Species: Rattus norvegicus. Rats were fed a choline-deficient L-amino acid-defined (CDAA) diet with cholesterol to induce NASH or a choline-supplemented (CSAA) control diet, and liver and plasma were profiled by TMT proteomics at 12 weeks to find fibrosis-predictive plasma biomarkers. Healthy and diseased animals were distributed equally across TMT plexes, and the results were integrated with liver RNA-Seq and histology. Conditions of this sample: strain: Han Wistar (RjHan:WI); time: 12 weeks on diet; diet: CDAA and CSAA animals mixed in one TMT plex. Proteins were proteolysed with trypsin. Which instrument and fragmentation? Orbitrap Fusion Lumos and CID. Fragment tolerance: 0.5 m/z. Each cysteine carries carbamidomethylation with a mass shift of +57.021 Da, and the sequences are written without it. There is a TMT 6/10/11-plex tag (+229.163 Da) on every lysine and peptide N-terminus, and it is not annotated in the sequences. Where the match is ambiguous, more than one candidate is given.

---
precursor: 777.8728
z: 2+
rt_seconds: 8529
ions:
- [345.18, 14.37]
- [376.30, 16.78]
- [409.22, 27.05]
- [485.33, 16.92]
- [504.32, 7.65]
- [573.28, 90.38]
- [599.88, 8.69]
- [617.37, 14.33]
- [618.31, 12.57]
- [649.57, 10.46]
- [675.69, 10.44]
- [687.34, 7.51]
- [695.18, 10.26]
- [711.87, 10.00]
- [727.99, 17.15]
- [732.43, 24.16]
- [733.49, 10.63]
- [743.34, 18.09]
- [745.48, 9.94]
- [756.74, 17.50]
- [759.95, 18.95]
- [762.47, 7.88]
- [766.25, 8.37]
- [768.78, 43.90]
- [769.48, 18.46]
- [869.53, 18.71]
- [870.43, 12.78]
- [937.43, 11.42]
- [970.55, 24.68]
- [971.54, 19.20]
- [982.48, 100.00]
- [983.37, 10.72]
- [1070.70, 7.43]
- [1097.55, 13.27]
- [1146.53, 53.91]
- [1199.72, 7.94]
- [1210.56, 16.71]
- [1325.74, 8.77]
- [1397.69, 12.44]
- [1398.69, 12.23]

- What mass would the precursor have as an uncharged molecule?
  Neutral mass = 2 × (m/z − 1.00728) = 1553.731 Da.

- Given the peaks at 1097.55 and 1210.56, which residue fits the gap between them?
  Delta = 113.01; match: leucine or isoleucine (L/I) (residue mass 113.08).

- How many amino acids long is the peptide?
  It has 11 residues.

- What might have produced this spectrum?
  DIDGLCQDFSR - 99%

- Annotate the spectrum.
  b1 345.18 | y3 409.22 | b3 573.28 | b5 743.34 | parent-H2O^2 768.78 | y8 982.48 | y8 13C 983.37 | y9 1097.55 | b8 1146.53 | y10 1210.56